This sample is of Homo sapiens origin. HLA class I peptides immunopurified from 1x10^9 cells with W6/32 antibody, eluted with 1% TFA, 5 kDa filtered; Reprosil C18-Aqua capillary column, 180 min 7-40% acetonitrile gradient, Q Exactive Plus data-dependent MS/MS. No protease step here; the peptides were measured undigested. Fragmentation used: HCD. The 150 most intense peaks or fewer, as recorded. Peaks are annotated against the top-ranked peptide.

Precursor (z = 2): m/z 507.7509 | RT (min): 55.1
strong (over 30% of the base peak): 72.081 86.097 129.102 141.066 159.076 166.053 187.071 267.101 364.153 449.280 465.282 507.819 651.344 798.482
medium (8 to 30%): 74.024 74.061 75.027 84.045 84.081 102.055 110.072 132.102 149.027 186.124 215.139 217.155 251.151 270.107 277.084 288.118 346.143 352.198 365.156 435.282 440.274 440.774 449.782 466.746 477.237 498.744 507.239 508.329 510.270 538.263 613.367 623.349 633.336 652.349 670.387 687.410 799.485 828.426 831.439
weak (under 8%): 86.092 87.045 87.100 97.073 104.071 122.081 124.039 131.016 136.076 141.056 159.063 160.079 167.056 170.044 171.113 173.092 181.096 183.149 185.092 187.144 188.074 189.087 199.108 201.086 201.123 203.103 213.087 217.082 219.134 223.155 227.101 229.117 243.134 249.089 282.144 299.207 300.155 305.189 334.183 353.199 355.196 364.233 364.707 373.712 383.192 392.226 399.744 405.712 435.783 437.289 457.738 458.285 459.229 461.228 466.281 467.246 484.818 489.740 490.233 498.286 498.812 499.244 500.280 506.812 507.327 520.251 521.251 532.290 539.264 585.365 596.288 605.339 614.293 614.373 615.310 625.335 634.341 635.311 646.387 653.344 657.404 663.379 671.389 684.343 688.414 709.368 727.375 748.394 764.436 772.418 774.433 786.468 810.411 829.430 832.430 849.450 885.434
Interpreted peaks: 166.053 y1; 267.101 y2; 364.153 y3; 477.237 y4; 614.293 y5; 727.375 y6; 828.426 y7; 187.071 b2; 288.118 b3; 538.263 b5; 651.344 b6; 748.394 b7; 849.450 b8; 203.103 y2-CH4SO; 249.089 y2-H2O; 300.155 y3-CH4SO; 346.143 y3-H2O; 459.229 y4-H2O; 596.288 y5-H2O; 663.379 y6-CH4SO; 709.368 y6-H2O; 810.411 y7-H2O; 405.712 y7-H2O++; 270.107 b3-H2O; 383.192 b4-H2O; 520.251 b5-H2O; 633.336 b6-H2O; 831.439 b8-H2O; 159.076 a2; 510.270 a5; 623.349 a6; 498.744 p-H2O++; 171.113 internal PT-CO; 181.096 internal PT-H2O; 187.144 internal TI-CO; 199.108 internal PT; 215.139 internal TI; 223.155 internal IH-CO; 251.151 internal IH; 352.198 internal TIH; 364.233 internal IHI; 465.282 internal TIHI; 74.061 immonium T; 84.045 immonium E-H2O; 86.097 immonium L/I; 102.055 immonium E; 110.072 immonium H; 87.100 immonium L/I M+1; 160.079 a2 M+1; 167.056 y1 M+1; 188.074 b2 M+1; 353.199 internal TIH M+1; 365.156 y3 M+1; 466.281 internal TIHI M+1; 499.244 p-H2O++ M+1; 521.251 b5-H2O M+1; 539.264 b5 M+1; 634.341 b6-H2O M+1; 652.349 b6 M+1; 829.430 y7 M+1
Suggested sequence: GETIHIPTM(ox)
Posterior probability: 0.99
Molecular formula: C43H71N11O15S
Explained intensity: 52%
From protein: Branched-chain-amino-acid aminotransferase, cytosolic (BCAT1, P54687)
Taxon: Homo sapiens
Precursor neutral mass: 1013.487 Da